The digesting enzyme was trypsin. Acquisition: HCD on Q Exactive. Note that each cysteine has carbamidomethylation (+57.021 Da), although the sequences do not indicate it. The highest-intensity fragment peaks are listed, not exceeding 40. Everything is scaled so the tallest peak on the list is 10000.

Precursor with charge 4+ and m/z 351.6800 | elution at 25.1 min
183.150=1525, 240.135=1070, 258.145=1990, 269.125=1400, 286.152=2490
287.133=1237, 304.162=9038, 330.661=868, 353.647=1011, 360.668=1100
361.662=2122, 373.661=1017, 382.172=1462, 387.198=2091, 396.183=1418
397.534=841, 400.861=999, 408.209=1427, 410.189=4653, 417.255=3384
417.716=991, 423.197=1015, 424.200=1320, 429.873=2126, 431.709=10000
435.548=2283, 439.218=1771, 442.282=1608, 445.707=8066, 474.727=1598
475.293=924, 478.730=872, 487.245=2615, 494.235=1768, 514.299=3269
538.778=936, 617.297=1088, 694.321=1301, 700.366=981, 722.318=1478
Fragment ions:
| m/z | ion |
|---|---|
| 304.162 | y(2) |
| 514.299 | y(4) |
| 474.727 | y(8)++ |
| 538.778 | y(9)++ |
| 397.534 | y(10)+++ |
| 435.548 | y(11)+++ |
| 722.318 | b(6) |
| 361.662 | b(6)++ |
| 410.189 | b(7)++ |
| 445.707 | b(8)++ |
| 494.235 | b(9)++ |
| 286.152 | y(2)-H2O |
| 287.133 | y(2)-NH3 |
| 694.321 | a(6) |
Sequence: VNNKDLPAPIER + a calcium ion in place of two protons (+37.947 Da) (site open) [90%]
Measured neutral mass: 1402.691 Da